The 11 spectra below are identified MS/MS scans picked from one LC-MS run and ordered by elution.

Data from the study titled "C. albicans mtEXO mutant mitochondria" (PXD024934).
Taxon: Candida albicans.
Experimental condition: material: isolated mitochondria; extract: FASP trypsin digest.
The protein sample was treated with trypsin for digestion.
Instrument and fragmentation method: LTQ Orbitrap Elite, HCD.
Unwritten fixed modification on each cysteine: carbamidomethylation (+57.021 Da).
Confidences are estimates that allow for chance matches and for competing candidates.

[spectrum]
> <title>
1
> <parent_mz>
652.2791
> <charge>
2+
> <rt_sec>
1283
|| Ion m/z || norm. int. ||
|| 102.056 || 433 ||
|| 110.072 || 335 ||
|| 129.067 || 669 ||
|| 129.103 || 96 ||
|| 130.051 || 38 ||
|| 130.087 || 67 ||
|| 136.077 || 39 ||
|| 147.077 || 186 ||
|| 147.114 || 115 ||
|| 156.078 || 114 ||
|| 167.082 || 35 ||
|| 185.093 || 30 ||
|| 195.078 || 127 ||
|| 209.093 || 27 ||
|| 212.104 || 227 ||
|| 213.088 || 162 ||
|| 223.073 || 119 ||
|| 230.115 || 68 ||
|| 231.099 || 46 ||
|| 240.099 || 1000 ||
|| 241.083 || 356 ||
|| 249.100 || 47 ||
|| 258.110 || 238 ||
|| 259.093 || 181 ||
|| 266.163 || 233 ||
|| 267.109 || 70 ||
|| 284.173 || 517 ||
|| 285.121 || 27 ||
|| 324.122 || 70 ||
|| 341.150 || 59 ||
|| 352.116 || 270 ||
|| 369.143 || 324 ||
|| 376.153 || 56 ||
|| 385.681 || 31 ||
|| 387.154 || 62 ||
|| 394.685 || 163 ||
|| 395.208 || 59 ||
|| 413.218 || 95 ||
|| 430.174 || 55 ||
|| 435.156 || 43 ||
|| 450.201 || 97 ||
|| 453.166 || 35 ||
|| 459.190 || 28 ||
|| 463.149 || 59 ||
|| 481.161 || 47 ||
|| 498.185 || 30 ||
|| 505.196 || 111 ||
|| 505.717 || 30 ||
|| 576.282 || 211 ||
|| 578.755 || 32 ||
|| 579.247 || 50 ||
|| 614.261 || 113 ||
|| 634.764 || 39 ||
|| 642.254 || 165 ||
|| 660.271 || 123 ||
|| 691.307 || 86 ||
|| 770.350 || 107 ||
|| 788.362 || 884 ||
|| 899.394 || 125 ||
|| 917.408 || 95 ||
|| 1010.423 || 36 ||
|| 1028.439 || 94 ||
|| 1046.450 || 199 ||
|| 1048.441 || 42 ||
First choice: EQEEPDYEHK (firm)
Fragment annotation: 102.06 -> a1, 110.07 -> imm. H, 129.10 -> y1-H2O, 130.09 -> y1-NH3, 136.08 -> imm. Y, 147.11 -> y1, 185.09 -> int PD-CO, 213.09 -> int PD, 230.12 -> a2, 231.10 -> int EE-CO, 240.10 -> b2-H2O, 241.08 -> b2-NH3, 249.10 -> int EH-H2O, 258.11 -> b2, 259.09 -> int EE, 266.16 -> y2-H2O, 267.11 -> int EH, 284.17 -> y2, 369.14 -> b3-H2O, 376.15 -> int PDY, 385.68 -> y6-H2O++, 387.15 -> b3, 394.69 -> y6++, 395.21 -> y3-H2O, 413.22 -> y3, 430.17 -> int YEH, 450.20 -> y7-H2O++, 498.19 -> b4-H2O, 505.20 -> int EPDY, 576.28 -> y4, 578.76 -> y9-H2O++, 579.25 -> y9-NH3++, 642.25 -> int PDYEH, 691.31 -> y5, 770.35 -> y6-H2O, 788.36 -> y6, 899.39 -> y7-H2O, 917.41 -> y7, 1028.44 -> y8-H2O, 1046.45 -> y8

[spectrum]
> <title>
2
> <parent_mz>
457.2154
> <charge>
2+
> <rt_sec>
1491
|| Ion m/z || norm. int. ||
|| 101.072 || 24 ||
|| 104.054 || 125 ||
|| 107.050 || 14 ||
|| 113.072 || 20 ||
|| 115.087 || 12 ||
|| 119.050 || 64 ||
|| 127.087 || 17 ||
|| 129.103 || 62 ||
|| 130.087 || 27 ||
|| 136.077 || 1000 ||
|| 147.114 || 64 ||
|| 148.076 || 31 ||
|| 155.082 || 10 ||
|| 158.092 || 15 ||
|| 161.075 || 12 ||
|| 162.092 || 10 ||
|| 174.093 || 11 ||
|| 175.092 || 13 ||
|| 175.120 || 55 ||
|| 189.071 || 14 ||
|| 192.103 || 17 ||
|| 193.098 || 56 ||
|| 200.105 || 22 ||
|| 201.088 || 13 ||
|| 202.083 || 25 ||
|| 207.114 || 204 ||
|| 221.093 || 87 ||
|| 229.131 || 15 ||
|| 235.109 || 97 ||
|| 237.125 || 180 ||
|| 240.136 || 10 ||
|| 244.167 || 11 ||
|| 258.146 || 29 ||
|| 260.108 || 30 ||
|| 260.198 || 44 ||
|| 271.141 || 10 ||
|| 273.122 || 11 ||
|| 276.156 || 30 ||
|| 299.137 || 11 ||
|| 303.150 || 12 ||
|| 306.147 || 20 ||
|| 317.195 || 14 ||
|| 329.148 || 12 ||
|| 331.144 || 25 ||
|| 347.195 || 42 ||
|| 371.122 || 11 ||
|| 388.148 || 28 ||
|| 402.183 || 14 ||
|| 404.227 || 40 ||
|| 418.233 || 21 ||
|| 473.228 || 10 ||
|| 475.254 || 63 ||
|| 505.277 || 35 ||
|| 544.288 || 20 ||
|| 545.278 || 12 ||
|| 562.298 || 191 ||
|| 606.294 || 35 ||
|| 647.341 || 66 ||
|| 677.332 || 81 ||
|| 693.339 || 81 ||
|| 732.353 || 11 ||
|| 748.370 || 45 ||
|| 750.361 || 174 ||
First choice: YGMGTSAAR (firm)
Fragment annotation: 104.05 -> imm. M, 136.08 -> imm. Y, 158.09 -> y1-NH3, 161.08 -> int GM-CO, 175.12 -> y1, 189.07 -> int GM, 193.10 -> a2, 221.09 -> b2, 229.13 -> y2-NH3, 317.20 -> y3, 404.23 -> y4, 505.28 -> y5, 544.29 -> y6-H2O, 562.30 -> y6, 693.34 -> y7, 732.35 -> y8-H2O, 750.36 -> y8

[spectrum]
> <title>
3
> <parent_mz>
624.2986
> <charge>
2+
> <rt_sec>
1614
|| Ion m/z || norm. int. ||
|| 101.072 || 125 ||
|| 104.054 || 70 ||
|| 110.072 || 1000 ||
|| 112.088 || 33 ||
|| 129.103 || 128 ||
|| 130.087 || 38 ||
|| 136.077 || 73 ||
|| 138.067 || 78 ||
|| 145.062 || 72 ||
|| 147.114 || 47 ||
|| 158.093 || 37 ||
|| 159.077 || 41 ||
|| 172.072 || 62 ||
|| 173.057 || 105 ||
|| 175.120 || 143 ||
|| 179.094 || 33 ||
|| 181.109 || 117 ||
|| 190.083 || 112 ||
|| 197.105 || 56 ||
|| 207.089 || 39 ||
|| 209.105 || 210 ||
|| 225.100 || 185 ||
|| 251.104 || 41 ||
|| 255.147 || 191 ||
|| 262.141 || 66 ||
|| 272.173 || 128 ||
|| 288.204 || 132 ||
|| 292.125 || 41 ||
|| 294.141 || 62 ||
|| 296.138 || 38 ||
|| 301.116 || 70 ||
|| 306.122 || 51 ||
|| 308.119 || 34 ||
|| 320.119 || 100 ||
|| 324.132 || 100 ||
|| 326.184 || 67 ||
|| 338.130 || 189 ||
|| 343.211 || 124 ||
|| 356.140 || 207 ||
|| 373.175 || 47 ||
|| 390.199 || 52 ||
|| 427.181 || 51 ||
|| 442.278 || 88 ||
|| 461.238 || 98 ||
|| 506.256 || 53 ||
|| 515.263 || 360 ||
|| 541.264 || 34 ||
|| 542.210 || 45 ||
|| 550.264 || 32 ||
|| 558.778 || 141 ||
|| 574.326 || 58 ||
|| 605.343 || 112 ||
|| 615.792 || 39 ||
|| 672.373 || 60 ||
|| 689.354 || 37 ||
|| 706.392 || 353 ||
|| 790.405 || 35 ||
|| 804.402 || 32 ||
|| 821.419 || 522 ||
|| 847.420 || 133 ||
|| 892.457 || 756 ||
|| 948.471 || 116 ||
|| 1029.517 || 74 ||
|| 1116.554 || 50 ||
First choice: MSHADTYVAPR (firm)
Fragment annotation: 104.05 -> imm. M, 110.07 -> imm. H, 112.09 -> imm. R-NH3, 136.08 -> imm. Y, 158.09 -> y1-NH3, 175.12 -> y1, 181.11 -> int HA-CO, 197.11 -> int SH-CO, 207.09 -> int SH-H2O, 209.11 -> int HA, 225.10 -> int SH, 255.15 -> y2-NH3, 272.17 -> y2, 296.14 -> int SHA, 324.13 -> int HAD, 326.18 -> y3-NH3, 338.13 -> b3-H2O, 343.21 -> y3, 356.14 -> b3, 427.18 -> b4, 442.28 -> y4, 506.26 -> y9-H2O++, 515.26 -> y9++, 542.21 -> b5, 550.26 -> y10-NH3++, 558.78 -> y10++, 605.34 -> y5, 706.39 -> y6, 821.42 -> y7, 892.46 -> y8, 1029.52 -> y9, 1116.55 -> y10
Likely co-fragmented peptide: DGQTGTDLAQDK, charge 2, m/z 624.79; its peaks: 147.11 -> y1, 173.06 -> b2, 262.14 -> y2, 301.12 -> b3, 390.20 -> y3, 461.24 -> y4, 574.33 -> y5, 689.35 -> y6, 847.42 -> y8, 948.47 -> y9

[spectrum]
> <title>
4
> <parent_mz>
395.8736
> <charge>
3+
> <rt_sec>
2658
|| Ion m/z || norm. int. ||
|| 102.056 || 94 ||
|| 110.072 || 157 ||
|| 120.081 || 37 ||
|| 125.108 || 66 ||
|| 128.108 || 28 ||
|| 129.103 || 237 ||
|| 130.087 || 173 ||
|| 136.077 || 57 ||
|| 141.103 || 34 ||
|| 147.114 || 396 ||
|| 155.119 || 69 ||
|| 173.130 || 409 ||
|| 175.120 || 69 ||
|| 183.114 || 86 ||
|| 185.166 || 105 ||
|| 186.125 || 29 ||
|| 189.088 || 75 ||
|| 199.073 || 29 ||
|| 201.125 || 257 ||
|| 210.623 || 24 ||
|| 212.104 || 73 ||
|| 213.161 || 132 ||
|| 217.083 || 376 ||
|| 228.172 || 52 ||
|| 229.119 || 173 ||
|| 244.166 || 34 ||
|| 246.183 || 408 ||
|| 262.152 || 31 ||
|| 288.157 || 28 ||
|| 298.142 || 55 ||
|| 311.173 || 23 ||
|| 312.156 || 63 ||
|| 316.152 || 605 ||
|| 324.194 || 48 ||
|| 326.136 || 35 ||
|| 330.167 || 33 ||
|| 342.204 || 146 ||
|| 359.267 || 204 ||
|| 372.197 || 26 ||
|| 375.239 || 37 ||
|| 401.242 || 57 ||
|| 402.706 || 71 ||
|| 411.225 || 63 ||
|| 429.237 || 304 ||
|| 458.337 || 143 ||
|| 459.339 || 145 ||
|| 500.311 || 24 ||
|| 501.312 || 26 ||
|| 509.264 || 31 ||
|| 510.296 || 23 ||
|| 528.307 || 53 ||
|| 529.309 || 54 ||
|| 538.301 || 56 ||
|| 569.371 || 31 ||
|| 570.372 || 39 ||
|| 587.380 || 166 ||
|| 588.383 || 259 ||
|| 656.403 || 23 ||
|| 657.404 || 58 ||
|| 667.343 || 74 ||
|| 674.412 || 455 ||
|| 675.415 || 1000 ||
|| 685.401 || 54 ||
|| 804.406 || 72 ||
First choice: APNVHEYLSR (good)
Fragment annotation: 102.06 -> imm. E, 110.07 -> imm. H, 136.08 -> imm. Y, 141.10 -> a2, 175.12 -> y1, 262.15 -> y2, 372.20 -> y9+++, 375.24 -> y3, 402.71 -> y6++, 509.26 -> y8++, 538.30 -> y4, 667.34 -> y5, 804.41 -> y6

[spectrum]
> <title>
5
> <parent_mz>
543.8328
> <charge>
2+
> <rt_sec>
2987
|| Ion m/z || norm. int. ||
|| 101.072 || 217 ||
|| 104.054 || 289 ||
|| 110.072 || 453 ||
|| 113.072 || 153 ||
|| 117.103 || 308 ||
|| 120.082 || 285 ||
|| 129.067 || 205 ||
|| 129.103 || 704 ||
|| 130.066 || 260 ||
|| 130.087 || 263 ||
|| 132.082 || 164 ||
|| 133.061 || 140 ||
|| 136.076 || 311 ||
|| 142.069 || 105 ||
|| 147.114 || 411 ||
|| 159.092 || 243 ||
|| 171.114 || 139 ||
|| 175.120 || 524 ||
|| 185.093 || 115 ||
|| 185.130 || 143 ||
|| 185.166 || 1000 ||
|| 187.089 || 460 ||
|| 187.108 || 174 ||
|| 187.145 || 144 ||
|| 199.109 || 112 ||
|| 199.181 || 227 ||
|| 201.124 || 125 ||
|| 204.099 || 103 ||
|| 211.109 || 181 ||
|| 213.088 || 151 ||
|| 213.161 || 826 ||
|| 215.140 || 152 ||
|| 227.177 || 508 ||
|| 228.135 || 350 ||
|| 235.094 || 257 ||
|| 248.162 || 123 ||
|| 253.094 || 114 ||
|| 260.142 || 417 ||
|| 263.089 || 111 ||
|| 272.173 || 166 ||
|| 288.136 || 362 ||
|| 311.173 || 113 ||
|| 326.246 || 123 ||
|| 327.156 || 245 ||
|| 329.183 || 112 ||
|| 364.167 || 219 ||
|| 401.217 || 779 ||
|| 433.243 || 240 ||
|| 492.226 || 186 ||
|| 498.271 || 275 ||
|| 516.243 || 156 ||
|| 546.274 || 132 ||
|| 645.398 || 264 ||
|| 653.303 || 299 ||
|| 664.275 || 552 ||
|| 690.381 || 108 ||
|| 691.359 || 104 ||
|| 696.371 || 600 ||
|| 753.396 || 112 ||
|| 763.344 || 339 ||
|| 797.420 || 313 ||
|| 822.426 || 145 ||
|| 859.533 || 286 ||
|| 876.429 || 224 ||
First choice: VQTIVLGQTK (good)
Fragment annotation: 101.07 -> imm. Q, 129.10 -> y1-H2O, 130.09 -> y1-NH3, 147.11 -> y1, 211.11 -> b2-NH3, 228.14 -> b2, 248.16 -> y2, 311.17 -> b3-H2O, 329.18 -> b3, 433.24 -> y4, 645.40 -> y6, 859.53 -> y8
Likely co-fragmented peptide: TWTPTPPER, charge 2, m/z 542.78; its peaks: 175.12 -> y1, 288.14 -> b2, 401.22 -> y3, 498.27 -> y4, 696.37 -> y6, 797.42 -> y7

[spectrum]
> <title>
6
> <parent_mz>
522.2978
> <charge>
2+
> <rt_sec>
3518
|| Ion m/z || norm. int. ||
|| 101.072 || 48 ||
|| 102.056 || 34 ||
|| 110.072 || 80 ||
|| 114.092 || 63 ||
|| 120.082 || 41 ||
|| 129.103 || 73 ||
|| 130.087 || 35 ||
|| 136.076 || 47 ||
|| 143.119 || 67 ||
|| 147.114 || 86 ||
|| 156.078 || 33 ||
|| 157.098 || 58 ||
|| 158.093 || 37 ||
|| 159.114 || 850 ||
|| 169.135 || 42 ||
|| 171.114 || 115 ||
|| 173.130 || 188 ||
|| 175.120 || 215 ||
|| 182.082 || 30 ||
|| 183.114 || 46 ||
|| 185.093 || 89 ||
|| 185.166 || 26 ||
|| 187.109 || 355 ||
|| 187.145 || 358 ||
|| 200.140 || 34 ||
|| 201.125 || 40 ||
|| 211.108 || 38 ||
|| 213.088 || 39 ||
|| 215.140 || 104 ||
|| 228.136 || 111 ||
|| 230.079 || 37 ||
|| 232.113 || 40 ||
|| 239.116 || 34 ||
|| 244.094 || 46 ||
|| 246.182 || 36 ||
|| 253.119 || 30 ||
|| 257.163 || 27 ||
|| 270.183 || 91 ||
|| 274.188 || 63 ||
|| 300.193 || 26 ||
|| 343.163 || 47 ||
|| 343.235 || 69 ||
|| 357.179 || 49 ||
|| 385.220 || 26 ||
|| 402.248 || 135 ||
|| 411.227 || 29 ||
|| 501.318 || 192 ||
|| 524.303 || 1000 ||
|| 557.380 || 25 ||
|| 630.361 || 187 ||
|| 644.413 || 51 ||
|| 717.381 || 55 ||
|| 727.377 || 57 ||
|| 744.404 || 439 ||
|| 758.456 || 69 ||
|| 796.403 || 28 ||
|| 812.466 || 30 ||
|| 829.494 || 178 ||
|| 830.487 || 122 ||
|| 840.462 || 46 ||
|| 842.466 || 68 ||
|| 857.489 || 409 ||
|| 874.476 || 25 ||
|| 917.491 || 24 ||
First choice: SVLNEVQVR (firm)
Fragment annotation: 101.07 -> imm. Q, 102.06 -> imm. E, 158.09 -> y1-NH3, 159.11 -> a2, 175.12 -> y1, 187.11 -> b2, 200.14 -> int LN-CO, 228.14 -> int LN, 244.09 -> int NE, 257.16 -> y2-NH3, 274.19 -> y2, 300.19 -> b3, 343.16 -> int NEV, 357.18 -> int LNE, 385.22 -> y3-NH3, 402.25 -> y3, 501.32 -> y4, 630.36 -> y5, 727.38 -> y6-NH3, 744.40 -> y6, 840.46 -> y7-NH3, 857.49 -> y7
Likely co-fragmented peptide: TLANSALVVR, charge 2, m/z 522.32; its peaks: 215.14 -> b2, 557.38 -> y5, 644.41 -> y6, 758.46 -> y7, 829.49 -> y8

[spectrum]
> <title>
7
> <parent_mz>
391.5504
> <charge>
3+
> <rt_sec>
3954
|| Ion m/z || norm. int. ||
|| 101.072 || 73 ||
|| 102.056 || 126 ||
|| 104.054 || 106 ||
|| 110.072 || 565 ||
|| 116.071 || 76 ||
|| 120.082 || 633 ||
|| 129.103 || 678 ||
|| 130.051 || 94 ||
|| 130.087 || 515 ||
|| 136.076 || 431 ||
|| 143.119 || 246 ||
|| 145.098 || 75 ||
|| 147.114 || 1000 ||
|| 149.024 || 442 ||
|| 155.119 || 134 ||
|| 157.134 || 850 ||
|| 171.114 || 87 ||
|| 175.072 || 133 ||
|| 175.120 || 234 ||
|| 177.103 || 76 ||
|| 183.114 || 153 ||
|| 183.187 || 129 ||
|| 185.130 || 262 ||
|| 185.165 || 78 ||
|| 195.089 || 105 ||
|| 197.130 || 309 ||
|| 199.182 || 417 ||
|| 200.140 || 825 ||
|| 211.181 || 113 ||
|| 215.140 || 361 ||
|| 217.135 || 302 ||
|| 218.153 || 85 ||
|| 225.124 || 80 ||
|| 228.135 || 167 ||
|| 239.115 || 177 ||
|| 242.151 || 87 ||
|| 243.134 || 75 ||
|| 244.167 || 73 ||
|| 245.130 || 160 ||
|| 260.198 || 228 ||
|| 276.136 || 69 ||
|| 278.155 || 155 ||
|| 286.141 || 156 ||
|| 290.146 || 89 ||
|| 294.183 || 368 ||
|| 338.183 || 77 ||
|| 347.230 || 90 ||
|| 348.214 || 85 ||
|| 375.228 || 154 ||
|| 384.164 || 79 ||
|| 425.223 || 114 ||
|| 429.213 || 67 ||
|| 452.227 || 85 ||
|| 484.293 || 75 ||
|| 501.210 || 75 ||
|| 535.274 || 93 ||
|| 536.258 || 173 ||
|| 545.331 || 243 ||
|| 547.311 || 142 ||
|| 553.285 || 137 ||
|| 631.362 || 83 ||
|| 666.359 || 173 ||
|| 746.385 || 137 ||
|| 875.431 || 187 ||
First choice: LALEDFHTVK (firm)
Fragment annotation: 102.06 -> imm. E, 110.07 -> imm. H, 120.08 -> imm. F, 129.10 -> y1-H2O, 130.09 -> y1-NH3, 147.11 -> y1, 157.13 -> a2, 185.13 -> b2, 338.18 -> int HTV, 347.23 -> y3, 429.21 -> y7-H2O++, 484.29 -> y4, 501.21 -> int DFHT, 631.36 -> y5, 746.39 -> y6, 875.43 -> y7

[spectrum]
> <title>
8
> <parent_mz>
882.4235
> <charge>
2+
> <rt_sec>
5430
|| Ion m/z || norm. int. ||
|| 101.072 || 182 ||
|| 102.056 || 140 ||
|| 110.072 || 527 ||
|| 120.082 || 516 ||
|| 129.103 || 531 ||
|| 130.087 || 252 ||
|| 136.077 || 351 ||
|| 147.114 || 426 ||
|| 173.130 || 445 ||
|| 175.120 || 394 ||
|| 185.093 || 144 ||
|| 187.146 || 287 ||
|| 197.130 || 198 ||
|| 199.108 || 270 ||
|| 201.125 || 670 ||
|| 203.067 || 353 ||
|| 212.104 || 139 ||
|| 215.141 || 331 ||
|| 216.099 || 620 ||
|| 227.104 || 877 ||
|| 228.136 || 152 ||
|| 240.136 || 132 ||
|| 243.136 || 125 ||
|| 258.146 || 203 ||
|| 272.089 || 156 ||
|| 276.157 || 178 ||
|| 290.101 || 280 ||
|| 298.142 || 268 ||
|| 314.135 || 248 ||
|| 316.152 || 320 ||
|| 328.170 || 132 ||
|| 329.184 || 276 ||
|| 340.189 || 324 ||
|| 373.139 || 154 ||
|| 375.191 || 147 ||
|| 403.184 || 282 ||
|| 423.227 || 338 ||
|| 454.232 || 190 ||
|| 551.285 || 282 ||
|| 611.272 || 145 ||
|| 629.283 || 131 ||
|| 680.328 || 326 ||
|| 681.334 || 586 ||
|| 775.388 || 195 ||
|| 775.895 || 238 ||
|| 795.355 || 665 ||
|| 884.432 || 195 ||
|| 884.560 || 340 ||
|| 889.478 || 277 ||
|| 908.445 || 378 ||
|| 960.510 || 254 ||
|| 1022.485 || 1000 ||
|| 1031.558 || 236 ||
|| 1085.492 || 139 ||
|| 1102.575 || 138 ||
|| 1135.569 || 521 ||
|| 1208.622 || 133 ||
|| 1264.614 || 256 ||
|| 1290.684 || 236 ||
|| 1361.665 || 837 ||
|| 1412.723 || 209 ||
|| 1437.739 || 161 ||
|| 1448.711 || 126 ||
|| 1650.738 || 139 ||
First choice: ISDSPEINIDEQFEK (firm)
Fragment annotation: 101.07 -> imm. Q, 102.06 -> imm. E, 120.08 -> imm. F, 129.10 -> y1-H2O, 130.09 -> y1-NH3, 147.11 -> y1, 173.13 -> a2, 185.09 -> int SP, 199.11 -> int PE-CO, 201.13 -> b2, 203.07 -> int SD, 215.14 -> int EI-CO, 227.10 -> int PE, 228.14 -> int IN, 243.14 -> int EI, 258.15 -> y2-H2O, 272.09 -> int SDS-H2O, 276.16 -> y2, 290.10 -> int SDS, 298.14 -> b3-H2O, 314.14 -> int SPE, 316.15 -> b3, 340.19 -> int PEI, 373.14 -> int DEQ, 375.19 -> a4, 403.18 -> b4, 423.23 -> y3, 454.23 -> int PEIN, 551.29 -> y4, 611.27 -> b6-H2O, 629.28 -> b6, 680.33 -> y5, 681.33 -> y11++, 795.36 -> y6, 908.45 -> y7, 1022.49 -> y8, 1135.57 -> y9, 1264.61 -> y10, 1361.67 -> y11, 1448.71 -> y12

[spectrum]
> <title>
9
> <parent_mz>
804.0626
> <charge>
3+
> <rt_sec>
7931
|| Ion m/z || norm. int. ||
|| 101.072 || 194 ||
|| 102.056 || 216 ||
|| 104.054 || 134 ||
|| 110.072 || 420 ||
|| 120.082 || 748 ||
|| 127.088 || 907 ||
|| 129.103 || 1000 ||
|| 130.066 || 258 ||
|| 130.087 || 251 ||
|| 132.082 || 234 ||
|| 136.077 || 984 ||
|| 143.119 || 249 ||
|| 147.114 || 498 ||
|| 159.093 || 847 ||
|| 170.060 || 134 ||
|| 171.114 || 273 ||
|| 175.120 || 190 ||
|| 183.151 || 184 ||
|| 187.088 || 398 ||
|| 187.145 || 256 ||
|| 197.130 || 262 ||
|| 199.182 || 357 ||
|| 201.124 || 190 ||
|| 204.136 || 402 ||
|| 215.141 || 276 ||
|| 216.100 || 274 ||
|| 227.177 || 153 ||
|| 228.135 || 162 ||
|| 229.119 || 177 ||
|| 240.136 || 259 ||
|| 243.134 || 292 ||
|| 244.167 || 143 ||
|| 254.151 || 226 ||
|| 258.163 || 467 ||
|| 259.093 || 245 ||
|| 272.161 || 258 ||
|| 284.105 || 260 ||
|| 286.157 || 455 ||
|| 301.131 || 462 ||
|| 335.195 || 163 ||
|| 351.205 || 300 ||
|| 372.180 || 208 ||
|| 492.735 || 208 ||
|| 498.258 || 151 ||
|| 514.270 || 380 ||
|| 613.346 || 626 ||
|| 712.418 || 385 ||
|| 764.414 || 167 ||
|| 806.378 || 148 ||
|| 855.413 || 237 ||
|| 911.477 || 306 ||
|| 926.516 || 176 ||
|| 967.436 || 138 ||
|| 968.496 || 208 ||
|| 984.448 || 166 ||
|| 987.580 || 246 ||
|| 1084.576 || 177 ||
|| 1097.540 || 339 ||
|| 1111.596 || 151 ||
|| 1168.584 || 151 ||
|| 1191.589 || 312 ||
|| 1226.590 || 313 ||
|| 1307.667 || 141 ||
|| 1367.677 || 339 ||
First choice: VWEELEEKPLDDQWVYFGK (good)
Fragment annotation: 101.07 -> imm. Q, 102.06 -> imm. E, 120.08 -> imm. F, 129.10 -> y1-H2O, 130.09 -> y1-NH3, 136.08 -> imm. Y, 147.11 -> y1, 159.09 -> imm. W, 204.14 -> y2, 258.16 -> a2, 286.16 -> b2, 351.21 -> y3, 372.18 -> int EEL, 514.27 -> y4, 806.38 -> b13++, 1367.68 -> y11

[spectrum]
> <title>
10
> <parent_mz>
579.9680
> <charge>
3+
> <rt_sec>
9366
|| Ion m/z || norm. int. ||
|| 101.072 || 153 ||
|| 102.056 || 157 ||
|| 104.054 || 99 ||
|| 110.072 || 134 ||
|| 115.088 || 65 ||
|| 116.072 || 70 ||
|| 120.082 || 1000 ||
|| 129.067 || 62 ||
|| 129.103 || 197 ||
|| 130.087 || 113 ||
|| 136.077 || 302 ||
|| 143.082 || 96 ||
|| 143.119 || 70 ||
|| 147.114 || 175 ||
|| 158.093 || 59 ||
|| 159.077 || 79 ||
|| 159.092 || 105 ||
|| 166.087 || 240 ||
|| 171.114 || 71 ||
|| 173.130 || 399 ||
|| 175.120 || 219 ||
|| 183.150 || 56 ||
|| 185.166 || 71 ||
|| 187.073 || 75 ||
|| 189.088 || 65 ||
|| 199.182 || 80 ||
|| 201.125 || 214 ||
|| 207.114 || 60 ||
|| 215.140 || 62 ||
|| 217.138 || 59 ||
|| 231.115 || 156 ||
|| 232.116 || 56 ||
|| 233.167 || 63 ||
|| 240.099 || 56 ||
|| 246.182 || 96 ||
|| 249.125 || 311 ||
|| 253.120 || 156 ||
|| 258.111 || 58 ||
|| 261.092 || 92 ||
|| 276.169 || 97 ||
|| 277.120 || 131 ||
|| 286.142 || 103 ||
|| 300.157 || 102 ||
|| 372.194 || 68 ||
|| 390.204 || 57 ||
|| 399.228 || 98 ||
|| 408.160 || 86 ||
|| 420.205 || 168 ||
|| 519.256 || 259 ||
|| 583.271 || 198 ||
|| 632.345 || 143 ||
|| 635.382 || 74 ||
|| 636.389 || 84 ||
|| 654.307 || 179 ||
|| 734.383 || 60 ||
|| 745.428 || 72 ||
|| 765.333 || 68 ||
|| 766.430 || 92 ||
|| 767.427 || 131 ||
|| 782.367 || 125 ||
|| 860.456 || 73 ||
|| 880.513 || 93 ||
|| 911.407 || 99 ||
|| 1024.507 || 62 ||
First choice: STLTWFAADLINETR (firm)
Fragment annotation: 102.06 -> imm. E, 120.08 -> imm. F, 158.09 -> y1-NH3, 159.09 -> imm. W, 175.12 -> y1, 189.09 -> b2, 258.11 -> int AAD, 276.17 -> y2, 300.16 -> int ADL, 519.26 -> y4, 632.35 -> y5, 745.43 -> y6, 860.46 -> y7

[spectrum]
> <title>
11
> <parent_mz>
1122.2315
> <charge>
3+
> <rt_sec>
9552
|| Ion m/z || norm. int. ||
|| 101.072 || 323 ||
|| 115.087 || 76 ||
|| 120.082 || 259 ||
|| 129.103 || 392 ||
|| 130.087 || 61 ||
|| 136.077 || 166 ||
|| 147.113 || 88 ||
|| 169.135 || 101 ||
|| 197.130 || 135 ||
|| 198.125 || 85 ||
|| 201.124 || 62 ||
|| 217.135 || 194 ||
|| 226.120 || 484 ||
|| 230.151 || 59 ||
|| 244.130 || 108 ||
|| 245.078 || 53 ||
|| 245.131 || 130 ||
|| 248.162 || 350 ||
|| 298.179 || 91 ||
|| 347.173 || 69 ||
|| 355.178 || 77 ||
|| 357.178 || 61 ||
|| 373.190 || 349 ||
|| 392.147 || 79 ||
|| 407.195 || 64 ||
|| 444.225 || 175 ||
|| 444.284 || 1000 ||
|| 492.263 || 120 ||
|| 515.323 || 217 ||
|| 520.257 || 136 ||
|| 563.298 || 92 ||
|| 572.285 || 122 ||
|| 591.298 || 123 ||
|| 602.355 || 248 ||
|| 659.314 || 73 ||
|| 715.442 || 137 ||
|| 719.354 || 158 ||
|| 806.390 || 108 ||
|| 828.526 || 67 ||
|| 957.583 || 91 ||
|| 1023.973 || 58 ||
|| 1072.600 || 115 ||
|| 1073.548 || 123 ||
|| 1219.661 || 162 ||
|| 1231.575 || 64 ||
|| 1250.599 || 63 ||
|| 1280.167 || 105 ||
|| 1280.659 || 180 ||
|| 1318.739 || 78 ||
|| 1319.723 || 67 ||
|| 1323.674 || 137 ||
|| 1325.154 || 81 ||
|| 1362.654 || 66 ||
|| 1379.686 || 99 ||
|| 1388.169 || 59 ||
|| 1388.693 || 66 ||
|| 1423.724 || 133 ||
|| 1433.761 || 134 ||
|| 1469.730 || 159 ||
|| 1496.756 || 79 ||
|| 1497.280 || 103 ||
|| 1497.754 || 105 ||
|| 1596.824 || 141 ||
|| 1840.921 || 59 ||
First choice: FPQFAQSPTASSIYDKYDVFDEILSAPVTK (firm)
Fragment annotation: 101.07 -> imm. Q, 120.08 -> imm. F, 129.10 -> y1-H2O, 130.09 -> y1-NH3, 136.08 -> imm. Y, 147.11 -> y1, 169.14 -> int PV-CO, 197.13 -> int PV, 198.13 -> int PQ-CO, 201.12 -> int SI, 217.14 -> a2, 226.12 -> int PQ, 230.15 -> y2-H2O, 244.13 -> int DK, 245.08 -> int DE, 245.13 -> b2, 248.16 -> y2, 298.18 -> int PVT, 347.17 -> int QFA, 355.18 -> b3-H2O, 357.18 -> int SPTA, 373.19 -> b3, 392.15 -> int FDE, 407.20 -> int YDK, 444.23 -> int PQFA, 444.28 -> y4, 492.26 -> a4, 515.32 -> y5, 520.26 -> b4, 563.30 -> a5, 572.29 -> int PQFAQ, 591.30 -> b5, 602.36 -> y6, 715.44 -> y7, 719.35 -> b6, 806.39 -> b7, 828.53 -> y8, 1023.97 -> b18++, 1072.60 -> y10, 1219.66 -> y11, 1231.58 -> b12-H2O, 1280.17 -> y23++, 1280.66 -> y23++ isotope, 1318.74 -> y12, 1323.67 -> y24++, 1433.76 -> y13, 1496.76 -> y27++, 1596.82 -> y14